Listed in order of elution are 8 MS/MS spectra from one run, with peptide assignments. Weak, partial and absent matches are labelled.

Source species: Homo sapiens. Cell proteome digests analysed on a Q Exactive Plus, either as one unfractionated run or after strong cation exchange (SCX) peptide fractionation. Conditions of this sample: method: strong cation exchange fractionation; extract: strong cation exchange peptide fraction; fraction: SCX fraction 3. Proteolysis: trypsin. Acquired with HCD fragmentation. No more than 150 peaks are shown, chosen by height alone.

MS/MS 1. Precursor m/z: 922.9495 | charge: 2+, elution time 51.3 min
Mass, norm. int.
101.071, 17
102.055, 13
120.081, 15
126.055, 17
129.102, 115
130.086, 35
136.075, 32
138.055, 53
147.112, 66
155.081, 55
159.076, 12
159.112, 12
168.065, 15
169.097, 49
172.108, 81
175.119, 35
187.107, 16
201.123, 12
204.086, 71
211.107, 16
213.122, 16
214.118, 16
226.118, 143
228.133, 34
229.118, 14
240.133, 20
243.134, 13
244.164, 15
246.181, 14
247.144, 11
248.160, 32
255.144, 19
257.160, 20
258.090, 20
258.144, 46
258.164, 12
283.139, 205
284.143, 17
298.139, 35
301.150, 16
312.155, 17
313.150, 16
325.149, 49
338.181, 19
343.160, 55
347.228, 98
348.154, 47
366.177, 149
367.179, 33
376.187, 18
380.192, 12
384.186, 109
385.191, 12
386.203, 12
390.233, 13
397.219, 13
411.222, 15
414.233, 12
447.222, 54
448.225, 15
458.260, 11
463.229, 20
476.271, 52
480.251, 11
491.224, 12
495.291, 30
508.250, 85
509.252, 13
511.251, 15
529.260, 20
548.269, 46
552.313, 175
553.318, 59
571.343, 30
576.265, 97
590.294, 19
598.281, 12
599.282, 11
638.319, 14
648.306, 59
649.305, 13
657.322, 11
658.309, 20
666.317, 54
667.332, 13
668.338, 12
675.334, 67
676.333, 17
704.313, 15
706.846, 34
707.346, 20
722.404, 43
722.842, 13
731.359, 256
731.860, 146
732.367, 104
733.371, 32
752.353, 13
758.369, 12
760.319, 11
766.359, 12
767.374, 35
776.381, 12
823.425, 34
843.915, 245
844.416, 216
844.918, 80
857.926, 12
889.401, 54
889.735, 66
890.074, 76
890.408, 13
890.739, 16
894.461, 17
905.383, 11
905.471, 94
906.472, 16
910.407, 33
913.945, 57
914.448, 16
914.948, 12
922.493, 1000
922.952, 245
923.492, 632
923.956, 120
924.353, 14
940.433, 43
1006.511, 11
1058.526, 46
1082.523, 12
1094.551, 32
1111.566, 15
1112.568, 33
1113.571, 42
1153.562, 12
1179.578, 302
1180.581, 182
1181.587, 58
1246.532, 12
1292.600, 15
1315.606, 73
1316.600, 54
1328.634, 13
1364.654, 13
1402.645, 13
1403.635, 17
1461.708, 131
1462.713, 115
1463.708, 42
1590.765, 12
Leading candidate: GTPGAPGQPGMAGVDGPPGPK, probability 99%
Elemental formula: C79H125N23O26S
Bonds covered: 13 of 20
Observed mass: 1843.884 Da
Interpreted peaks:
101.071: immonium Q
129.102: y1-18
130.086: y1-17
147.112: y1
159.076: b2
226.118: int PGA
228.133: a3
244.164: y2
283.139: int PGQ
284.143: int PGQ+i
313.150: b4
343.160: int AGVD
366.177: b5-18
367.179: b5-18+i
380.192: int PGQP
384.186: b5
385.191: b5+i
463.229: b6-18
495.291: y5
508.250: int PGAPGQ
509.252: int PGAPGQ+i
552.313: y6
553.318: y6+i
590.294: y13^2
638.319: a8
648.306: b8-18
649.305: b8-18+i
666.317: b8
667.332: y7
722.842: y16-17^2
731.359: y16^2
731.860: y16^2+i
732.367: y16^2+2i
758.369: y17-17^2
823.425: y9
843.915: y19^2
844.416: y19^2+i
844.918: y19^2+2i
894.461: y10
913.945: parent-18^2
914.448: parent-18^2+i
914.948: parent-18^2+2i
922.952: parent^2
1082.523: y12
1179.578: y13
1180.581: y13+i
1181.587: y13+2i
1364.654: y15
1461.708: y16
1462.713: y16+i
1463.708: y16+2i

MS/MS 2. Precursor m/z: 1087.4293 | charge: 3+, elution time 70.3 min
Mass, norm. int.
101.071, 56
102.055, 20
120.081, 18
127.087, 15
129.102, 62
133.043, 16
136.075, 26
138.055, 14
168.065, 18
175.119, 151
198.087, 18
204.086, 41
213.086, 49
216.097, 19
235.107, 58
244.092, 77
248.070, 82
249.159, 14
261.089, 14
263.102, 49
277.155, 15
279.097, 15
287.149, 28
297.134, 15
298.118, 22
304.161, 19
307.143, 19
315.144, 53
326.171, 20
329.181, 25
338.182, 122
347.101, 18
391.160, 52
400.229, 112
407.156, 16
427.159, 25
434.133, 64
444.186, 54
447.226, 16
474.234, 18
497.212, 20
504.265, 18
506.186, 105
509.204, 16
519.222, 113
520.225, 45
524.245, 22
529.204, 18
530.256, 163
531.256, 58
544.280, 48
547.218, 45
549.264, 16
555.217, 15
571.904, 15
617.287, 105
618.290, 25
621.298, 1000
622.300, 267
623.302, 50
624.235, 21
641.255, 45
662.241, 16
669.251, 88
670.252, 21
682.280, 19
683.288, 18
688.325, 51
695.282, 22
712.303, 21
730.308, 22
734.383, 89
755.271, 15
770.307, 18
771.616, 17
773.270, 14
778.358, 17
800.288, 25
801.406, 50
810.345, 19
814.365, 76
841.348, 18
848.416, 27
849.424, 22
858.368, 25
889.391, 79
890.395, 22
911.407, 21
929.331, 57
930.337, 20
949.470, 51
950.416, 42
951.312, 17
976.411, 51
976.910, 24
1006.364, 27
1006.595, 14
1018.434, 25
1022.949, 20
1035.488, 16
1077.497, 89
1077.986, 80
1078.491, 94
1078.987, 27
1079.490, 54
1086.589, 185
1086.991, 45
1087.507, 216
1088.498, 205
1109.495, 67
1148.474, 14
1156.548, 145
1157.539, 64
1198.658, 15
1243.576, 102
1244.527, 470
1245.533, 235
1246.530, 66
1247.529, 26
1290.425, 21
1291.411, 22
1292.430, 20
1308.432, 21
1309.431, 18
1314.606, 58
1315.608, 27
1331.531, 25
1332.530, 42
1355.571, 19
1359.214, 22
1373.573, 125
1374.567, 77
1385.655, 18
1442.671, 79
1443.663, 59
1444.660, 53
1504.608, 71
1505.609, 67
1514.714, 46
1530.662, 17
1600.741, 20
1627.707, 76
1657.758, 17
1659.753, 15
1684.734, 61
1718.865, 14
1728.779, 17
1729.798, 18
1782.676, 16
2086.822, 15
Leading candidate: SC(cam)ADIDEC(cam)ENNPDIC(cam)DGGQC(cam)TNIPGEYR picked at isotope +1, probability 90%
Elemental formula: C127H195N39O54S4
Bonds covered: 14 of 27
Observed mass: 3259.266 Da (M+1 peak)
Interpreted peaks:
101.071: immonium Q
102.055: immonium E
133.043: immonium C(cam)
136.075: immonium Y
175.119: y1
248.070: b2
326.171: int PDI
329.181: int TNI
338.182: y2
347.101: int C(cam)AD
434.133: b4
519.222: a5
520.225: a5+i
524.245: y4
529.204: b5-18
547.218: b5
621.298: y5
622.300: y5+i
623.302: y5+2i
662.241: b6
734.383: y6
773.270: b7-18
848.416: y7
849.424: y7+i
949.470: y8
951.312: b8
976.411: y17^2
976.910: y17^2+i
1109.495: y9
1290.425: b11-18
1291.411: b11-17
1308.432: b11
1309.431: b11+i

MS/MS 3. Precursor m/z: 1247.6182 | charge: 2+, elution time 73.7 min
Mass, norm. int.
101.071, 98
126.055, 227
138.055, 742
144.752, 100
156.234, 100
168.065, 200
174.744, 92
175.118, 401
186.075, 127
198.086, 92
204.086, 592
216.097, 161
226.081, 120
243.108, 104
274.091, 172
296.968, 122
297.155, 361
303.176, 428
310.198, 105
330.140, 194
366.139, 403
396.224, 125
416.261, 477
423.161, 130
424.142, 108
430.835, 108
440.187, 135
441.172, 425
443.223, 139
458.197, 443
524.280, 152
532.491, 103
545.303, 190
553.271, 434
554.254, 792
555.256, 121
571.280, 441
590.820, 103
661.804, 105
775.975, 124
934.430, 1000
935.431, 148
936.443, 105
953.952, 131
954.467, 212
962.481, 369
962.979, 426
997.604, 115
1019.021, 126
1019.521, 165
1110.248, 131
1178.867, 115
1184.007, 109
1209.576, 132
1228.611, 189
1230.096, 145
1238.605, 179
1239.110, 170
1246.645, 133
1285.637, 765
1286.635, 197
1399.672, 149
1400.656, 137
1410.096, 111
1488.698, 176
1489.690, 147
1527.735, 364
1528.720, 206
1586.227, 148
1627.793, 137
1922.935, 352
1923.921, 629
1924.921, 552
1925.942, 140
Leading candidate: QNSQLPAQVQN(deam)GPSQEELEIQR, probability 70% / QNSQLPAQ(deam)VQNGPSQEELEIQR, probability 10% / QNSQLPAQVQNGPSQEELEIQR picked at isotope +1, probability 5% / something else, probability 15%
Observed mass: 2493.222 Da
Interpreted peaks for the leading candidate:
101.071: a1
175.118: y1
198.086: int SQ-18
216.097: int SQ
226.081: b2-17
243.108: b2
297.155: int PAQ
303.176: y2
330.140: b3
396.224: int PAQV
416.261: y3
440.187: b4-18
441.172: b4-17
443.223: int NSQL
458.197: b4
524.280: int PAQVQ
545.303: y4
553.271: b5-18
554.254: b5-17
555.256: b5-17+i
571.280: b5
953.952: y17-17^2
962.481: y17^2
962.979: y17^2+i
1019.021: y18^2
1019.521: y18^2+i
1209.576: b11
1228.611: y10
1238.605: parent-18^2
1239.110: parent-18^2+i
1285.637: y11
1286.635: y11+i
1400.656: y12
1627.793: y14
1923.921: y17
1924.921: y17+i

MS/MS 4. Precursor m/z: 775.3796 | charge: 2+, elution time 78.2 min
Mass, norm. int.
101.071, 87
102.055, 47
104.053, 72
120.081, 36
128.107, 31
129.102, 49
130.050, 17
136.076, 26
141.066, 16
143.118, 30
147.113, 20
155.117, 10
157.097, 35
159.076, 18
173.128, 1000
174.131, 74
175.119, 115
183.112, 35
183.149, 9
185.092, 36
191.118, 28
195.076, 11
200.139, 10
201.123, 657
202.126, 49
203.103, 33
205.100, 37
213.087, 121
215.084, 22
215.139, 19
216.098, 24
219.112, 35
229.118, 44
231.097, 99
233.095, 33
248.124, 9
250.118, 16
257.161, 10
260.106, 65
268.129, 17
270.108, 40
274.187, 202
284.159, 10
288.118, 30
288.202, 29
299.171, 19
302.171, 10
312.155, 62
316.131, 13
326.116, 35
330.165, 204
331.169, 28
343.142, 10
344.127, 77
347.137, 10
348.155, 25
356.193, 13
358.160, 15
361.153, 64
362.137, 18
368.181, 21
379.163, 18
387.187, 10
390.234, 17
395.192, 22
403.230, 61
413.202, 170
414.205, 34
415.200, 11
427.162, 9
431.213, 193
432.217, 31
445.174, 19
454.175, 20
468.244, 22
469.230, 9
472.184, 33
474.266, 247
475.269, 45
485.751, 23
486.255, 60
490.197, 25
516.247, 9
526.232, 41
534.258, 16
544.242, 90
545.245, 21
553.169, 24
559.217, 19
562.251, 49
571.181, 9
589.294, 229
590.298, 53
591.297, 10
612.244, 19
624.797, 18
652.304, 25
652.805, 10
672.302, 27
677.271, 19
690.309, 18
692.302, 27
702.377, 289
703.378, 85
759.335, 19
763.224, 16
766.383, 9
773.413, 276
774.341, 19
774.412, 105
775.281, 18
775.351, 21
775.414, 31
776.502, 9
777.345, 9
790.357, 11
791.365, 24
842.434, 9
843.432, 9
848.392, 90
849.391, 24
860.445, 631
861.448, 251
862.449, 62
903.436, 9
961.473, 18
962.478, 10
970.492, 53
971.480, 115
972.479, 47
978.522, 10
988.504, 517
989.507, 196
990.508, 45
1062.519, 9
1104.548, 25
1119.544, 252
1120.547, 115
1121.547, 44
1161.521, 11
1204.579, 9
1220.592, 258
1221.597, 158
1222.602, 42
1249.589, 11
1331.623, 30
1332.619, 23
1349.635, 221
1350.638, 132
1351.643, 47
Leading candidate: TVETMQSALDAEVR, probability 99%
Elemental formula: C63H108N18O25S
Bonds covered: 12 of 13
Observed mass: 1548.745 Da
Interpreted peaks:
101.071: immonium Q
102.055: immonium E
104.053: immonium M
141.066: int SA-18
159.076: int SA
173.128: a2
174.131: a2+i
175.119: y1
183.112: b2-18
201.123: b2
202.126: b2+i
203.103: int ET-28
205.100: int TM-28
213.087: int ET-18
215.084: int TM-18
216.098: int QS
229.118: int VE
231.097: int ET
233.095: int TM
257.161: y2-17
260.106: int MQ
274.187: y2
302.171: a3
312.155: b3-18
330.165: b3
331.169: b3+i
343.142: int TMQ-18
344.127: int ETM-18
347.137: int MQS
361.153: int TMQ
362.137: int ETM
387.187: int SALD
403.230: y3
413.202: b4-18
414.205: b4-18+i
431.213: b4
432.217: b4+i
474.266: y4
475.269: y4+i
485.751: y9-18^2
490.197: int ETMQ
534.258: a5
544.242: b5-18
545.245: b5-18+i
562.251: b5
589.294: y5
590.298: y5+i
591.297: y5+2i
672.302: b6-18
690.309: b6
702.377: y6
703.378: y6+i
759.335: b7-18
773.413: y7
774.412: y7+i
775.414: y7+2i
777.345: b7
842.434: y8-18
843.432: y8-18+i
860.445: y8
861.448: y8+i
862.449: y8+2i
961.473: b9
962.478: b9+i
970.492: y9-18
971.480: y9-17
972.479: y9-17+i
988.504: y9
989.507: y9+i
990.508: y9+2i
1119.544: y10
1120.547: y10+i
1121.547: y10+2i
1220.592: y11
1221.597: y11+i
1222.602: y11+2i
1331.623: y12-18
1332.619: y12-18+i
1349.635: y12
1350.638: y12+i
1351.643: y12+2i

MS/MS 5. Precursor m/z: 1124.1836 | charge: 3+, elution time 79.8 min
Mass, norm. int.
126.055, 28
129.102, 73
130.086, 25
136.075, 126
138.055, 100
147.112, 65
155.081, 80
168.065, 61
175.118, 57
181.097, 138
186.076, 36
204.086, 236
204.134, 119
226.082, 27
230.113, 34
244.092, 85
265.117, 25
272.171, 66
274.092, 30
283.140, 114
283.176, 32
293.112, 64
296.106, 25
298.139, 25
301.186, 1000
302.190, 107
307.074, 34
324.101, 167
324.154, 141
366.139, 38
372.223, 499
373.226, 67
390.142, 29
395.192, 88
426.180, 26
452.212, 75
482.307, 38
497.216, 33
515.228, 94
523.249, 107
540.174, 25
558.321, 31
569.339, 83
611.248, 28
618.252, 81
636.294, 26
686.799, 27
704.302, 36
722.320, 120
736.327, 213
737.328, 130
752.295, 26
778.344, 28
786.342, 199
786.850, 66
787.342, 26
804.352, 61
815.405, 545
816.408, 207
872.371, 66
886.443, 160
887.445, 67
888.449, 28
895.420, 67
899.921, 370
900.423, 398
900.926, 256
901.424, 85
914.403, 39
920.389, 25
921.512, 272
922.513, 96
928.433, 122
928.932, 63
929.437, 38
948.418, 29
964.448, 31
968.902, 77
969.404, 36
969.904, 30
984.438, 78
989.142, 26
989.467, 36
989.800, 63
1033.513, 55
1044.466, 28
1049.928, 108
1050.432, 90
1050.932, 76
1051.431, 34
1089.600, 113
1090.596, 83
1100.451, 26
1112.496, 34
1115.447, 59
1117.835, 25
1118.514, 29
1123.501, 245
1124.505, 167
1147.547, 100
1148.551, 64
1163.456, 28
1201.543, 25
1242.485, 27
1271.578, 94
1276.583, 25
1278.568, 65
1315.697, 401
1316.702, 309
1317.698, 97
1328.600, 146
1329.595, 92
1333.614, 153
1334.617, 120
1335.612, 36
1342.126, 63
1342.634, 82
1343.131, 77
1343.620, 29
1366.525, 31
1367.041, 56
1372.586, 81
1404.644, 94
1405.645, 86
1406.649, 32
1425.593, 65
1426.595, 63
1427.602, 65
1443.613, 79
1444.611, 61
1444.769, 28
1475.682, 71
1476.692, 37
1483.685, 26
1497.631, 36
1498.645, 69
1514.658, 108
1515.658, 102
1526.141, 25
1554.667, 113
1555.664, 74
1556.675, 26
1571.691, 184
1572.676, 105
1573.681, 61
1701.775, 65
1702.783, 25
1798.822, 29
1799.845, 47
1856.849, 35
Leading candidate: QDPGTDRTEDSGLAAGPPEAAGENFAPC(cam)SVAPGK picked at isotope +1, probability 90%
Elemental formula: C140H217N41O54S
Bonds covered: 20 of 33
Observed mass: 3369.529 Da (M+1 peak)
Interpreted peaks:
129.102: y1-18
130.086: y1-17
147.112: y1
155.081: int PG
204.134: y2
226.082: b2-18
244.092: b2
283.176: y3-18
298.139: int PEA
301.186: y3
302.190: y3+i
324.154: int PPE
372.223: y4
373.226: y4+i
395.192: int PPEA
515.228: int PC(cam)SVA
523.249: int PPEAAG
558.321: y6
686.799: b13^2
722.320: b14^2
786.342: b16^2
786.850: b16^2+i
815.405: y8
816.408: y8+i
886.443: y9
887.445: y9+i
888.449: y9+2i
899.921: y18^2
900.423: y18^2+i
900.926: y18^2+2i
901.424: y18^2+3i
928.433: y19^2
928.932: y19^2+i
929.437: y19^2+2i
1033.513: y10
1115.447: b10
1117.835: parent-18^3
1147.547: y11
1148.551: y11+i
1242.485: b12-17
1276.583: y12
1333.614: y13
1334.617: y13+i
1335.612: y13+2i
1372.586: b13
1404.644: y14
1405.645: y14+i
1406.649: y14+2i
1425.593: b14-18
1426.595: b14-18+i
1427.602: b14-18+2i
1443.613: b14
1444.611: b14+i
1475.682: y15
1476.692: y15+i
1497.631: b15-17
1498.645: b15-17+i
1514.658: b15
1515.658: b15+i
1526.141: b31-18^2
1554.667: b16-17
1555.664: b16-17+i
1556.675: b16-17+2i
1571.691: b16
1701.775: y17
1702.783: y17+i
1798.822: y18

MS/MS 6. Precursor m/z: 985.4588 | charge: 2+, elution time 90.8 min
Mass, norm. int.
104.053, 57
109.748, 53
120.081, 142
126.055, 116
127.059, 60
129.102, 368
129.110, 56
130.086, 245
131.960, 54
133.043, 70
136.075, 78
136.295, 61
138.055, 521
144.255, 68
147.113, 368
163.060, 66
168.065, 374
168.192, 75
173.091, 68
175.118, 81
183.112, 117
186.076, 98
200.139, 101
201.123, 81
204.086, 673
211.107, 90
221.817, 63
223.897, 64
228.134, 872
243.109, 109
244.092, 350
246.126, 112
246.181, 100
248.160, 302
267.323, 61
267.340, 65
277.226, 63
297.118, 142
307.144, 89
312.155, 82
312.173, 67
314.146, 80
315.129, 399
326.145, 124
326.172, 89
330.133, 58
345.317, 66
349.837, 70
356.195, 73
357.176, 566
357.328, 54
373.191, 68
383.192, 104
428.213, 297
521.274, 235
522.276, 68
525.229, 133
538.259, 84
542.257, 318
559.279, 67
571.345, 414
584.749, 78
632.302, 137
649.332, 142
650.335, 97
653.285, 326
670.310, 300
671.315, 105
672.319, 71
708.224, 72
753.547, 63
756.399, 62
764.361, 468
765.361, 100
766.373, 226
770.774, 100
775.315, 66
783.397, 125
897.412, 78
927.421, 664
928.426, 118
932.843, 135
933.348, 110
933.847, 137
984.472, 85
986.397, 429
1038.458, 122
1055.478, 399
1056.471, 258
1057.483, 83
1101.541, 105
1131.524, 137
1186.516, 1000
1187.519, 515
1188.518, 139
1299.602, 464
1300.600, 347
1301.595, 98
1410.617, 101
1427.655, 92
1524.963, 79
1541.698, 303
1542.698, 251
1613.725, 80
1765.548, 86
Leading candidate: INEANQLMQYDQC(cam)LTK picked at isotope +1, probability 90%
Elemental formula: C82H133N23O29S2
Bonds covered: 13 of 15
Observed mass: 1968.903 Da (M+1 peak)
Interpreted peaks:
104.053: immonium M
129.102: y1-18
130.086: y1-17
133.043: immonium C(cam)
136.075: immonium Y
147.113: y1
200.139: a2
211.107: b2-17
228.134: b2
243.109: int NQ
244.092: int NE
248.160: y2
297.118: int NEA-18
314.146: int ANQ
315.129: int NEA
356.195: int NQL
357.176: b3
373.191: int QLM
428.213: b4
521.274: y4
522.276: y4+i
525.229: b5-17
542.257: b5
632.302: y5-17
649.332: y5
650.335: y5+i
653.285: b6-17
670.310: b6
671.315: b6+i
672.319: b6+2i
764.361: y6
765.361: y6+i
766.373: b7-17
783.397: b7
897.412: b8-17
927.421: y7
928.426: y7+i
1038.458: y8-17
1055.478: y8
1186.516: y9
1187.519: y9+i
1188.518: y9+2i
1299.602: y10
1300.600: y10+i
1301.595: y10+2i
1427.655: y11
1541.698: y12
1542.698: y12+i

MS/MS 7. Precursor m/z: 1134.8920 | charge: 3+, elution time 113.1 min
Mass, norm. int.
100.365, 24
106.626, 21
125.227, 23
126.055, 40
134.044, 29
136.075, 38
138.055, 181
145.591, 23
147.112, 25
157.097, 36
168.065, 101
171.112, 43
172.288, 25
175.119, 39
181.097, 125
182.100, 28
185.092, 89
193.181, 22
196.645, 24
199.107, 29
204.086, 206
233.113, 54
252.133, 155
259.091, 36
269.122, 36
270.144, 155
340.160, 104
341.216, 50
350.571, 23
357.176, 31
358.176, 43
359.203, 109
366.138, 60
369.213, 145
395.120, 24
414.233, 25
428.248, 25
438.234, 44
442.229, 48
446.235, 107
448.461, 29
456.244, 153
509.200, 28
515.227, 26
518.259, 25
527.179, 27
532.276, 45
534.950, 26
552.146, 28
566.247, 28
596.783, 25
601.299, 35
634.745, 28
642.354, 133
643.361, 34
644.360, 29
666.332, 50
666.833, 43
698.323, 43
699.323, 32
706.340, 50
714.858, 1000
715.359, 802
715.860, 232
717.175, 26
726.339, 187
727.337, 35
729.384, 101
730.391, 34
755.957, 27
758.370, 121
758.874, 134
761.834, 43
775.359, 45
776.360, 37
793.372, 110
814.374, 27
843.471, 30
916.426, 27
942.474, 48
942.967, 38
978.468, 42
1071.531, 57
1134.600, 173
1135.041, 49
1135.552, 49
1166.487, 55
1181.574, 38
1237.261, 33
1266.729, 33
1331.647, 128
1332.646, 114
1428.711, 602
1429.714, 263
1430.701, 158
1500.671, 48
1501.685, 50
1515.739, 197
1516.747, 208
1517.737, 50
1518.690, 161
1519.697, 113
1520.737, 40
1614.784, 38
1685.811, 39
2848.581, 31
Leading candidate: SSPGLYTSPGQDSLQPTAVSPPYGGDISPVSPSR picked at isotope +1, probability 90%
Elemental formula: C148H229N39O53
Bonds covered: 13 of 33
Observed mass: 3401.654 Da (M+1 peak)
Interpreted peaks:
136.075: immonium Y
157.097: int SP-28
171.112: int GL
175.119: y1
181.097: int PT-18
182.100: int PT-18+i
185.092: int SP
199.107: int PT
252.133: int PTA-18
270.144: int PTA
358.176: int PPY
359.203: y3
369.213: int PTAV
414.233: a5
442.229: b5
446.235: y4
456.244: int PTAVS
532.276: int PGLYT
642.354: y6
643.361: y6+i
644.360: y6+2i
666.332: y13^2
666.833: y13^2+i
706.340: b7
714.858: y14^2
715.359: y14^2+i
715.860: y14^2+2i
729.384: y7
730.391: y7+i
758.370: y15^2
758.874: y15^2+i
775.359: b8-18
776.360: b8-18+i
793.372: b8
942.474: y19^2
1071.531: y11
1331.647: y13
1332.646: y13+i
1428.711: y14
1429.714: y14+i
1501.685: b15-17
1515.739: y15
1516.747: y15+i
1517.737: y15+2i
1518.690: b15
1519.697: b15+i

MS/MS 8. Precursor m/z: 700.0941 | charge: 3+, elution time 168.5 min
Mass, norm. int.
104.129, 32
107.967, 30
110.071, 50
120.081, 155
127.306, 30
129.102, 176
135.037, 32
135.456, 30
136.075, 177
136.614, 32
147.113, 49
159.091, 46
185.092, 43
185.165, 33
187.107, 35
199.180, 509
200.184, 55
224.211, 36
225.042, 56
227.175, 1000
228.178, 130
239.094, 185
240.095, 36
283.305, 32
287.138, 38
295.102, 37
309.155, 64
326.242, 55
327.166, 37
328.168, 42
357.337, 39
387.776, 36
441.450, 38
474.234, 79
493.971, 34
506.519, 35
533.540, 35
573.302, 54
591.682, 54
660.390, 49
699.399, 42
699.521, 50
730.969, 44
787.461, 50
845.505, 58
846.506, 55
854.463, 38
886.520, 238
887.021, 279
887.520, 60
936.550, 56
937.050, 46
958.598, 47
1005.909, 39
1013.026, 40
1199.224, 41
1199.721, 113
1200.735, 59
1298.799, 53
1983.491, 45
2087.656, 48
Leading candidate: ILVPTQFVGAIIGKEGLTIK picked at isotope +1, probability 90%
Elemental formula: C99H169N23O26
Bonds covered: 9 of 19
Observed mass: 2097.260 Da (M+1 peak)
Interpreted peaks:
120.081: immonium F
129.102: y1-18
147.113: y1
199.180: a2
200.184: a2+i
227.175: b2
228.178: b2+i
309.155: int PTQ-18
326.242: b3
327.166: int PTQ
474.234: int PTQF
573.302: int PTQFV
660.390: y6
787.461: y15^2
845.505: y8
846.506: y8+i
886.520: y17^2
887.021: y17^2+i
887.520: y17^2+2i
958.598: y9
1199.721: y12
1200.735: y12+i
1298.799: y13